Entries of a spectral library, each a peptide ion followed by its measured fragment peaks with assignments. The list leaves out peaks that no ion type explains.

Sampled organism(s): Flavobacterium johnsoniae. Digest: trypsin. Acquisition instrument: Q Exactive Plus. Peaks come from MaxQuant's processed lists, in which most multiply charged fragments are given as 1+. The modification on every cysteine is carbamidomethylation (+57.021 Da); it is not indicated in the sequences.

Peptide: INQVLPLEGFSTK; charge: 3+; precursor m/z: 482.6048
102.055 38 immonium E
120.081 83 immonium F
129.102 40 y(1)-H2O
211.144 20 int(LP)
228.134 40 b(2)
248.159 28 y(2)
335.190 20 y(3)
342.176 19 int(NQV)
356.192 76 b(3)
455.262 77 b(4)
539.284 73 y(5)
568.346 53 b(5)
650.313 51 y(6)-H2O
668.329 100 y(6)
878.457 61 y(8)
Estimated confidence: 99%

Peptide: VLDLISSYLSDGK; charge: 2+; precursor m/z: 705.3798
129.103 1 y(1)-H2O
136.075 2 immonium Y
185.165 61 a(2)
187.107 1 y(2)-NH3
199.181 2 int(LI-CO)
201.123 9 int(IS)
204.134 13 y(2)
213.160 30 b(2)
227.176 3 int(LI)
229.118 11 int(LD)
251.102 2 int(SY)
314.207 2 int(LIS)
319.160 9 y(3)
320.124 3 int(SSY-H2O)
328.186 82 b(3)
338.134 4 int(SSY)
342.202 21 int(LDL)
364.189 1 int(SYL)
388.181 2 y(4)-H2O
406.193 28 y(4)
413.275 16 a(4)
441.271 24 b(4)
451.217 5 int(ISSY)
455.285 4 int(LDLI)
519.278 15 y(5)
526.356 2 a(5)
554.352 3 b(5)
682.338 13 y(6)
769.372 24 y(7)
838.386 4 y(8)-H2O
856.404 100 y(8)
951.481 1 y(9)-H2O
969.488 50 y(9)
1082.569 19 y(10)
1179.592 2 y(11)-H2O
1197.598 58 y(11)
1310.678 6 y(12)
Estimated confidence: 99%

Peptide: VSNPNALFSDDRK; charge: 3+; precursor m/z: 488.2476
120.081 44 immonium F
129.102 45 y(1)-H2O
130.086 10 y(1)-NH3
147.113 24 y(1)
159.113 27 a(2)
184.107 12 int(NP-CO)
186.087 8 int(NA)
187.107 16 b(2)
202.082 7 int(SN)
212.103 36 int(NP)
283.140 42 b(3)-H2O
303.213 18 y(2)
396.225 8 int(PNAL)
418.241 25 y(3)
533.267 12 y(4)
565.276 8 b(6)-H2O
573.280 8 y(10)-NH3++
620.300 43 y(5)
767.369 82 y(6)
880.442 57 y(7)
951.485 31 y(8)
1065.530 10 y(9)
1162.583 100 y(10)
Estimated confidence: 99%